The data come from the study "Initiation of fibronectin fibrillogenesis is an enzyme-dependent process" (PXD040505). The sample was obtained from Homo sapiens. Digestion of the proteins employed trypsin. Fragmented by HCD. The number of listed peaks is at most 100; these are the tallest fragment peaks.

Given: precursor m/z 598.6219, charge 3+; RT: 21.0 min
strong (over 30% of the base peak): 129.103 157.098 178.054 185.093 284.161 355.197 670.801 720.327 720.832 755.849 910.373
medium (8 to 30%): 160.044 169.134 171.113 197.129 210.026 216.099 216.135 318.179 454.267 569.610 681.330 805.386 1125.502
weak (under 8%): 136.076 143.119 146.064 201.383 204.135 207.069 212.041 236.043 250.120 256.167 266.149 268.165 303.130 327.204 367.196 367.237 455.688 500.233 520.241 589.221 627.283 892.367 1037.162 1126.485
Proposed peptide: SPVAVSQSKPGC[+57.0215]YDNGK
Assignment confidence: 0.99
Other contenders: none
Modified residues: carbamidomethylation on C12 | Theoretical neutral mass: 1792.8414 Da | Error: +1.4 ppm | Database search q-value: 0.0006 | Precursor neutral mass: 1792.844 Da | Residues the ladder does not order: S8-K9, P10-Y13, G16-K17
Assignments: 204.14 y2, 318.18 y3, 910.37 y8, 455.69 y8²⁺, 1125.50 y10, 627.28 y11²⁺, 670.80 y12²⁺, 720.33 y13²⁺, 755.85 y14²⁺, 805.39 y15²⁺, 569.61 y16³⁺, 185.09 b2, 284.16 b3, 355.20 b4, 454.27 b5, 681.33 b13²⁺, 129.10 y1-H2O, 892.37 y8-H2O, 266.15 b3-H2O, 157.10 a2, 256.17 a3, 327.20 a4, 143.12 int VA-CO, 169.13 int PV-CO, 171.11 int VA, 197.13 int PV, 216.10 int SQ, 216.14 int SK, 268.17 int PVA, 303.13 int SQS, 367.24 int PVAV, 136.08 Y immonium, 720.83 y13²⁺ M+1